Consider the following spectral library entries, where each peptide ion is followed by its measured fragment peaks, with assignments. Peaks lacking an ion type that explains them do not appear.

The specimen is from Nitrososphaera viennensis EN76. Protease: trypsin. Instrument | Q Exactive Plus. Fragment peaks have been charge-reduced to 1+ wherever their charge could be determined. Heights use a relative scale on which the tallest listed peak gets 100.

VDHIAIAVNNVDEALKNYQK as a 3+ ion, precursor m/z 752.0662
1435.716,12.84 <y12>|1146.619,61.98 <b11>
1108.567,55.32 <y9>|1047.553,18.36 <b10>
993.536,13.83 <y8>|933.512,14.66 <b9>
864.490,11.45 <y7>|819.471,19.83 <b8>
793.455,10.76 <y6>|720.403,40.11 <b7>
680.374,22.74 <y5>|649.368,25.18 <b6>
552.277,19.97 <y4>|536.283,27.89 <b5>
465.246,32.01 <b4>|352.162,100.00 <b3>
334.150,10.01 <b3-H2O>|256.164,13.37 <internal AIA>
251.150,9.69 <internal HI>|229.093,9.33 <internal NN>
185.128,11.91 <internal IA>
Reliability: confident

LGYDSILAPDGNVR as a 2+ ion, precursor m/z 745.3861
1156.599,14.10 <y11>|1041.570,16.78 <y10>
954.536,16.24 <y9>|841.453,95.46 <y8>
728.368,77.29 <y7>|657.331,100.00 <y6>
649.318,7.35 <b6>|631.310,10.42 <b6-H2O>
621.326,7.70 <a6>|536.234,8.47 <b5>
518.226,9.32 <b5-H2O>|508.239,3.97 <a5>
449.203,13.77 <b4>|445.252,15.76 <y4>
334.176,5.65 <b3>|279.098,4.31 <internal YD>
270.108,6.71 <internal PDG>
Reliability: confident